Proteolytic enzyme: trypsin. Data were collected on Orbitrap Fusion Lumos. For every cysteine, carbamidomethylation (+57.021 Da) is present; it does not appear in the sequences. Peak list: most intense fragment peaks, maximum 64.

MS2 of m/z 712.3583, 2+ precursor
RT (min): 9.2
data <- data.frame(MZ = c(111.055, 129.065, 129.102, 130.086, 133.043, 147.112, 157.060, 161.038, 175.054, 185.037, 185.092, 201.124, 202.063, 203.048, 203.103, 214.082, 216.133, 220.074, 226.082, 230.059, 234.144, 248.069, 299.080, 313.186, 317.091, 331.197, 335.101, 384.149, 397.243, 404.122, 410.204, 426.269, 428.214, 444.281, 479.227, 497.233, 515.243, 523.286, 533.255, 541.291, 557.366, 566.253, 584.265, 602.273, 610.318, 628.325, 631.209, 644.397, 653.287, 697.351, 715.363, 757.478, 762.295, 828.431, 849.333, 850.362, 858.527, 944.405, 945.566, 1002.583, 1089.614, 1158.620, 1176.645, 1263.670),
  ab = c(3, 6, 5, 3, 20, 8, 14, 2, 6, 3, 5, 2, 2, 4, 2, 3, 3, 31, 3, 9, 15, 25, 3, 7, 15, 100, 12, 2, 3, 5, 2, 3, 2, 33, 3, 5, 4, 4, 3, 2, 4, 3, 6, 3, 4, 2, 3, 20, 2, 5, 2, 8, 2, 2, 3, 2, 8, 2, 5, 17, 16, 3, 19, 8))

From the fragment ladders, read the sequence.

Precursor m/z 712.3583 at 2+ works out to 1422.702 Da neutral mass.

For the y series, read from the C-terminus and start from water plus a proton (19.018):
y1 147.112: +128.094 = K
y2 234.144: +87.032 = S
y3 331.197: +97.053 = P
y4 444.281: +113.084 = L/I
y5 557.366: +113.085 = L/I
y6 644.397: +87.031 = S
y7 757.478: +113.081 = L/I
y8 858.527: +101.049 = T
y9 945.566: +87.039 = S
y10 1002.583: +57.017 = G
y11 1089.614: +87.031 = S
y12 1176.645: +87.031 = S
y13 1263.670: +87.025 = S
Subtracting the last y ion from MH+: 160.04 = C(+57.02)

b series | from N-terminus | start H+ (1.007):
b2 248.069: +247.062 = a gap (could be C(+57.02) + S, in either order)
b3 335.101: +87.032 = S

matched_peptide = CSSSGSTISILPSK; calculated_mass = 1422.702 Da. The steps do not tell L from I, so the letters chosen there are not shown by the ladders.

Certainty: 99%
Peak annotations:
y1-18	129.10
y1-17	130.09
a1	133.04
y1	147.11
internal PS	185.09
internal IS	201.12
y2-18	216.13
a2	220.07
b2-18	230.06
y2	234.14
b2	248.07
y3-18	313.19
b3-18	317.09
y3	331.20
b3	335.10
b4-18	404.12
y4-18	426.27
y4	444.28
y5	557.37
y6	644.40
y7	757.48
b9-18	849.33
y8	858.53
y9	945.57
y10	1002.58
y11	1089.61
y12	1176.65
y13	1263.67